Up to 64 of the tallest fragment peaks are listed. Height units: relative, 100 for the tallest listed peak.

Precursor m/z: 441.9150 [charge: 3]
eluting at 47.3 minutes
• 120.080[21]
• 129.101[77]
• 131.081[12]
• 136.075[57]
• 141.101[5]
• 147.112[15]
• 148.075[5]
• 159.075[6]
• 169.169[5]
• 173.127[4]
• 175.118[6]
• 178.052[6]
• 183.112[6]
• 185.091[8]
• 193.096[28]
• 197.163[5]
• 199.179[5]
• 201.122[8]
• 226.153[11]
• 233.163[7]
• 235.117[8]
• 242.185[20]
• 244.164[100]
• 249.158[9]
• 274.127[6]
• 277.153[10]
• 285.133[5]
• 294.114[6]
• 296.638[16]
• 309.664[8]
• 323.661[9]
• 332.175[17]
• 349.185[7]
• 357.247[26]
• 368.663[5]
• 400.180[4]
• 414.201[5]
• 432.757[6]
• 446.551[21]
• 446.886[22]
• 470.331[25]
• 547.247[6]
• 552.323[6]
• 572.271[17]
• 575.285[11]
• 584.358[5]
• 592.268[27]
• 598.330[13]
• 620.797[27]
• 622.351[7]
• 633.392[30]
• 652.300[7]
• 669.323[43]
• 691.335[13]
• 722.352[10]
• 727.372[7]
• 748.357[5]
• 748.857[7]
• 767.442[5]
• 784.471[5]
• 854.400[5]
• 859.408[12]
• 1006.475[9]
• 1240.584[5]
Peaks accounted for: 147.112 is y1; 244.164 is y2; 357.247 is y3; 470.331 is y4; 633.392 is y5; 552.323 is y9^2; 349.185 is b2; 592.268 is b4; 296.638 is b4^2; 691.335 is b5; 854.400 is b6; 129.101 is y1-H2O; 226.153 is y2-H2O; 193.096 is a1; 136.075 is Imm-Y
Leading candidate: [Carbamidomethyl]-YKQDVYLLPK, fairly high, 85%; other, very low, 15%
Modifications: carbamidomethylation on the N-terminus; Formula: C63H98N14O17; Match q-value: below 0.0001

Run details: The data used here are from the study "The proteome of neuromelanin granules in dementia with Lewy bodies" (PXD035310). Material from Homo sapiens was analysed. Proteins were cut into peptides with trypsin. The mass spectrometer used was Orbitrap Fusion Lumos, with HCD as the fragmentation method.